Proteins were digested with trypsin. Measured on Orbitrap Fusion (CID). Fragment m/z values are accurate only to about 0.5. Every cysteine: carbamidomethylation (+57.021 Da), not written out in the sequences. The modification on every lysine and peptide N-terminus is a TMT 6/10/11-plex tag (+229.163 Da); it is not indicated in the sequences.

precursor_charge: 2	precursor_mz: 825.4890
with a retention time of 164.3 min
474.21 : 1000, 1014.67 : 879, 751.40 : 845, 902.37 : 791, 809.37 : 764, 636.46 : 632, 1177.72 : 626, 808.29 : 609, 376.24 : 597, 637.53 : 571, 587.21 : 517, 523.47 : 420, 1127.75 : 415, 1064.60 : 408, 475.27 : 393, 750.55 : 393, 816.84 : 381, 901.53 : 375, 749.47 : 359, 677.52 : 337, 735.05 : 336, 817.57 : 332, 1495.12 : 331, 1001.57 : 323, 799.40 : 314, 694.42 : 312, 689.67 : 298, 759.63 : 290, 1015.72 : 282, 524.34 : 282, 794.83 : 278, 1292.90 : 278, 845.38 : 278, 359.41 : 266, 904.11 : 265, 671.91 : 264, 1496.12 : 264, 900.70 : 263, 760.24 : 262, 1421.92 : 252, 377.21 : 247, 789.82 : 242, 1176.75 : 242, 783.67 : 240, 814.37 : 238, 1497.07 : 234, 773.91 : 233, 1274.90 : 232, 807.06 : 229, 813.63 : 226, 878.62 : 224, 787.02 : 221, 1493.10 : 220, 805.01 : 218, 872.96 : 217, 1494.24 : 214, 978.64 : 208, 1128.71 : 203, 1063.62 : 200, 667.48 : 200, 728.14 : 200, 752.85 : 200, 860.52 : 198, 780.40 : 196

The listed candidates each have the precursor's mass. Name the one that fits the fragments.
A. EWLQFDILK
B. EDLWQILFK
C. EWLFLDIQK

B.

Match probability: 0.99
Annotation:
y1 376.24
y2 523.47
y3 636.46
y4 749.47
y6 1063.62
y7 1176.75
b2 474.21
b3 587.21
b5 901.53
b6 1014.67
b7 1127.75
y5-NH3 860.52
b1 or y1-NH3 359.41
b8 or y8-NH3 1274.90
parent-H2O++ 816.84
b2 isotope 475.27
b6 isotope 1015.72
b7 isotope 1128.71